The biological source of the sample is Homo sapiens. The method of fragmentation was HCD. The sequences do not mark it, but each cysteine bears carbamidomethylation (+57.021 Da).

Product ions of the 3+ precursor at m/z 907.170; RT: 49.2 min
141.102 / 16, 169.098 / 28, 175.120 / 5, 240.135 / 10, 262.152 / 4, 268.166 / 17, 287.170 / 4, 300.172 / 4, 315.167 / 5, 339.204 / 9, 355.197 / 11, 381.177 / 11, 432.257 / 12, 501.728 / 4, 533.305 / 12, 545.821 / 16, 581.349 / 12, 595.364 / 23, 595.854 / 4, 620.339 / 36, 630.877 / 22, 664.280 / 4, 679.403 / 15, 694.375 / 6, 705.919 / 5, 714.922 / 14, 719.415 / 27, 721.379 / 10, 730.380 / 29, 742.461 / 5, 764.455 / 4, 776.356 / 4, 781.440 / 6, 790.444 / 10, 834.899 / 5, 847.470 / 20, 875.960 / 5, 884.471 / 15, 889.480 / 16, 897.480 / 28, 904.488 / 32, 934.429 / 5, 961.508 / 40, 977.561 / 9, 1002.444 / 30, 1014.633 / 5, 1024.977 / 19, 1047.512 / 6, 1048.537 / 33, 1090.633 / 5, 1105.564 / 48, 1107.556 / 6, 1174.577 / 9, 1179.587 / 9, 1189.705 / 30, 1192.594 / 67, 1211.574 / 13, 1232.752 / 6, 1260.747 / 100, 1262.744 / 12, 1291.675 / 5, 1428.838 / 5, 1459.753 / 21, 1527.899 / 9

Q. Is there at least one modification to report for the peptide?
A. No modification to report.

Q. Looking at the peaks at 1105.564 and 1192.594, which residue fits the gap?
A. A difference of 87.030 is observed; it matches serine (S), residue mass 87.032.

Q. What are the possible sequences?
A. SGGLGGPVRPVLVAPAVSGSGGGAVSTGLSR 99%

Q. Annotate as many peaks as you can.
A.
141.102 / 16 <int(AP-CO)>, 169.098 / 28 <int(AP)>, 175.120 / 5 <y(1)>, 240.135 / 10 <int(APA)>, 262.152 / 4 <y(2)>, 268.166 / 17 <int(VAP)>, 287.170 / 4 <a(4)>, 300.172 / 4 <?>, 315.167 / 5 <b(4)>, 339.204 / 9 <int(VAPA)>, 355.197 / 11 <int(PAVS)>, 381.177 / 11 <?>, 432.257 / 12 <y(4)>, 501.728 / 4 <?>, 533.305 / 12 <y(5)>, 545.821 / 16 <b(12)²⁺>, 581.349 / 12 <?>, 595.364 / 23 <b(13)²⁺>, 595.854 / 4 <?>, 620.339 / 36 <y(6)>, 630.877 / 22 <b(14)²⁺>, 664.280 / 4 <?>, 679.403 / 15 <b(15)²⁺>, 694.375 / 6 <?>, 705.919 / 5 <b(16)-H2O²⁺>, 714.922 / 14 <b(16)²⁺>, 719.415 / 27 <?>, 721.379 / 10 <y(17)-H2O²⁺>, 730.380 / 29 <y(17)²⁺>, 742.461 / 5 <?>, 764.455 / 4 <b(17)²⁺>, 776.356 / 4 <?>, 781.440 / 6 <b(9)>, 790.444 / 10 <y(8)>, 834.899 / 5 <?>, 847.470 / 20 <y(9)>, 875.960 / 5 <?>, 884.471 / 15 <?>, 889.480 / 16 <?>, 897.480 / 28 <?>, 904.488 / 32 <y(10)>, 934.429 / 5 <?>, 961.508 / 40 <y(11)>, 977.561 / 9 <b(11)>, 1002.444 / 30 <?>, 1014.633 / 5 <?>, 1024.977 / 19 <?>, 1047.512 / 6 <?>, 1048.537 / 33 <y(12)>, 1090.633 / 5 <b(12)>, 1105.564 / 48 <y(13)>, 1107.556 / 6 <?>, 1174.577 / 9 <y(14)-H2O>, 1179.587 / 9 <?>, 1189.705 / 30 <b(13)>, 1192.594 / 67 <y(14)>, 1211.574 / 13 <?>, 1232.752 / 6 <a(14)>, 1260.747 / 100 <b(14)>, 1262.744 / 12 <?>, 1291.675 / 5 <y(15)>, 1428.838 / 5 <b(16)>, 1459.753 / 21 <y(17)>, 1527.899 / 9 <b(17)>

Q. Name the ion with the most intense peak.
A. m/z 1260.747: b(14), the first 14 residues (SGGLGGPVRPVLVA), charge 1+.